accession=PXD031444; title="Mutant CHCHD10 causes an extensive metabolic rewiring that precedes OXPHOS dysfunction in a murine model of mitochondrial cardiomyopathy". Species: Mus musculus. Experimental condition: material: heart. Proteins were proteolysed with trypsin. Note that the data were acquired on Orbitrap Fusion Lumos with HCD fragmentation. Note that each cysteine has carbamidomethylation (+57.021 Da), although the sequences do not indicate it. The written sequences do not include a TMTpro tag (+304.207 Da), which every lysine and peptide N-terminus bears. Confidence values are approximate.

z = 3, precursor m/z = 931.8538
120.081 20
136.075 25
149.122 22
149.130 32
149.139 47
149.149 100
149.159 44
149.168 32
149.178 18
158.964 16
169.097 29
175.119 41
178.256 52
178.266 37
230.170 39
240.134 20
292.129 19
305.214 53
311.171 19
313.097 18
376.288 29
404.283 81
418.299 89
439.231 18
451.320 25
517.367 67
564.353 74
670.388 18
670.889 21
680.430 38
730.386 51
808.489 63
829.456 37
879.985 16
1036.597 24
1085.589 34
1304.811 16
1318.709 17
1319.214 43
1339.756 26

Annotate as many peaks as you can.
y1 at 175.119, y4 at 564.353, y8(2+) at 670.388, b1 at 404.283, b2 at 517.367, b3 at 680.430, b4 at 808.489, b6 at 1036.597, b9 at 1339.756, a1 at 376.288, Imm-F at 120.081, Imm-Y at 136.075, intact tag at 305.214, y8(2+) isotope at 670.889

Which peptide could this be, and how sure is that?
VLYQVEGFVDKNNDLLYR (prob. 0.99)

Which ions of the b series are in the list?
b1, b2, b3, b4, b6 and b9.

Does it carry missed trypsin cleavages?
1, C-terminal to K11.

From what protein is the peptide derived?
Unconventional myosin-Ib (Myo1b, P46735), residues 519 to 536.